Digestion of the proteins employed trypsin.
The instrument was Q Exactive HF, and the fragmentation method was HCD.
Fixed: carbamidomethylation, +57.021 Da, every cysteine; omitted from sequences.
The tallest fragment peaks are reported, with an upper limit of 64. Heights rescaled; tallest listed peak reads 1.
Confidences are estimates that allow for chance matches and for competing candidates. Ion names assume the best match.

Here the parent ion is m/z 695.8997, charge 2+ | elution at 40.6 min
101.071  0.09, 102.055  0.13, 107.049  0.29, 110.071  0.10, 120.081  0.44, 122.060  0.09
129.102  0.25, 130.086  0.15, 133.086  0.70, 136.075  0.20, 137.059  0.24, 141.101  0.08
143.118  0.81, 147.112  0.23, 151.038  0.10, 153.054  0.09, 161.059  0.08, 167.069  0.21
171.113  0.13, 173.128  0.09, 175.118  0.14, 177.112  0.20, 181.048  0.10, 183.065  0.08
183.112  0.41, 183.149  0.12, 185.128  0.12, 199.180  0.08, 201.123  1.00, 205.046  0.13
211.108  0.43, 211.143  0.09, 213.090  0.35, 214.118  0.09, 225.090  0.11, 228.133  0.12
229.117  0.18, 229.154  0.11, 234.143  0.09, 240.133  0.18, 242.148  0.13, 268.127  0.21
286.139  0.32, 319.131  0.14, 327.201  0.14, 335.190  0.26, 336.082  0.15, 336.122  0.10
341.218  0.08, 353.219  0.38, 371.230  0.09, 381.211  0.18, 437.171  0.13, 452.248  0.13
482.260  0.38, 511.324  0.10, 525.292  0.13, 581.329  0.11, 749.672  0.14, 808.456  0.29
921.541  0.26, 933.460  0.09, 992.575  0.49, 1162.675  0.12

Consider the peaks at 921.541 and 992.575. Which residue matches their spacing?
Difference 71.034, in line with alanine (A) (residue mass 71.037).

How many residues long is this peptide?
It has 13 residues.

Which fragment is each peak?
y1 at 147.112 | y2 at 234.143 | y3 at 335.190 | y4 at 482.260 | y5 at 581.329 | y7 at 808.456 | y8 at 921.541 | y9 at 992.575 | y11 at 1162.675 | b2 at 229.117 | b3 at 286.139 | y1-H2O at 129.102 | y1-NH3 at 130.086 | b2-H2O at 211.108 | b3-H2O at 268.127 | b4-H2O at 381.211 | b5-H2O at 452.248 | a1 at 102.055 | a2 at 201.123 | internal GI-CO at 143.118 | internal GI at 171.113 | internal IA at 185.128 | internal NV at 214.118 | internal LN at 228.133 | internal GIA at 242.148 | internal LNV at 327.201 | internal LLN at 341.218 | immonium F at 120.081

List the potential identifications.
EVGIALLNVFTSK (prob. 0.99)

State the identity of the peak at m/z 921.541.
Assignment for m/z 921.541: y8, i.e. the last 8 residues (LLNVFTSK), charge 1+.

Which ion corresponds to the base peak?
m/z 201.123, ion a2, the first 2 residues (EV), charge 1+, minus CO.